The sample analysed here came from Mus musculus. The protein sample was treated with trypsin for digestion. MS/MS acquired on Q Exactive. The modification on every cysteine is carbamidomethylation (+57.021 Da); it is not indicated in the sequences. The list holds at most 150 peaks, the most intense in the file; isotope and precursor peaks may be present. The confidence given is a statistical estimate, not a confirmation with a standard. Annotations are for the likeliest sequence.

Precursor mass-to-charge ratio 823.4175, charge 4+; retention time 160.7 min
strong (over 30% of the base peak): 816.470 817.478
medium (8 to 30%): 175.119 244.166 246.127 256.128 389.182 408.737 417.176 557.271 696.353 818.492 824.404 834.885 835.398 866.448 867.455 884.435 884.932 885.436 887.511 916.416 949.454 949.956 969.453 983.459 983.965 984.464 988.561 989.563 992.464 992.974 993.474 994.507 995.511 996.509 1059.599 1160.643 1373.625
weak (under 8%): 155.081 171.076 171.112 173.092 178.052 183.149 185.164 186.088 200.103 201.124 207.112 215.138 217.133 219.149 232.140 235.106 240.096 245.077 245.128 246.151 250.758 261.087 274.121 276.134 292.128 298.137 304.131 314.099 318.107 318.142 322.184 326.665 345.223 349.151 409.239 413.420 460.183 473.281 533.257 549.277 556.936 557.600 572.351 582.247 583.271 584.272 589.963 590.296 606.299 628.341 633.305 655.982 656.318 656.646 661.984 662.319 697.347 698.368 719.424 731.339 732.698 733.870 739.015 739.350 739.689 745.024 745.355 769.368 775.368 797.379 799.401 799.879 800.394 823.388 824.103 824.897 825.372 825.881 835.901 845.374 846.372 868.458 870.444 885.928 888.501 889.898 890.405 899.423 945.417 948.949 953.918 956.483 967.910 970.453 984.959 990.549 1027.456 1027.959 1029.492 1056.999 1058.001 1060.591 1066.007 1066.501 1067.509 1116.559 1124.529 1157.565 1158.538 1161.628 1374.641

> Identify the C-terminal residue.
Arginine (R).

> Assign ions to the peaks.
mz,ion
175.12,y1
232.14,y2
345.22,y3
473.28,y4
572.35,y5
719.42,y6
816.47,y7
408.74,y7^2+
887.51,y8
988.56,y9
1059.60,y10
1160.64,y11
533.26,b4
775.37,b6
969.45,b8
549.28,b9^2+
606.30,b10^2+
733.87,b13^2+
834.89,b15^2+
556.94,b15^3+
884.44,b16^2+
589.96,b16^3+
948.95,b17^2+
992.46,b18^2+
661.98,b18^3+
1066.01,b19^2+
983.46,b18-H2O^2+
983.97,b18-NH3^2+
1057.00,b19-H2O^2+
349.15,a3
155.08,TA-H2O internal
171.11,IG internal
173.09,TA internal
207.11,SF-CO internal
217.13,PF-CO internal
235.11,SF internal
245.13,PF internal
256.13,PSA internal
274.12,AMA internal
557.27,PSAMAV internal
409.24,y7^2+ iso1
590.30,b16^3+ iso1
662.32,b18^3+ iso1
817.48,y7 iso1
884.93,b16^2+ iso1
885.44,b16^2+ iso2
949.45,b17^2+ iso1
949.96,b17^2+ iso2
970.45,b8 iso1
984.46,b18-NH3^2+ iso1
984.96,b18-NH3^2+ iso2
989.56,y9 iso1
992.97,b18^2+ iso1
993.47,b18^2+ iso2
1066.50,b19^2+ iso1

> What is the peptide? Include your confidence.
NFDREIGHKNPSAMAVESFTATAPFVQIGR (99%)

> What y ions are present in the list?
y1, y2, y3, y4, y5, y6, y7, y8, y9, y10 and y11.

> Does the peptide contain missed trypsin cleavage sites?
2, located after R4 and K9.

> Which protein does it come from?
Transmembrane protein 43 (Tmem43, Q9DBS1), residues 160 to 189.

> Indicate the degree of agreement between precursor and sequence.
Referenced to the computed m/z of 823.4148, the error is +3.2 ppm.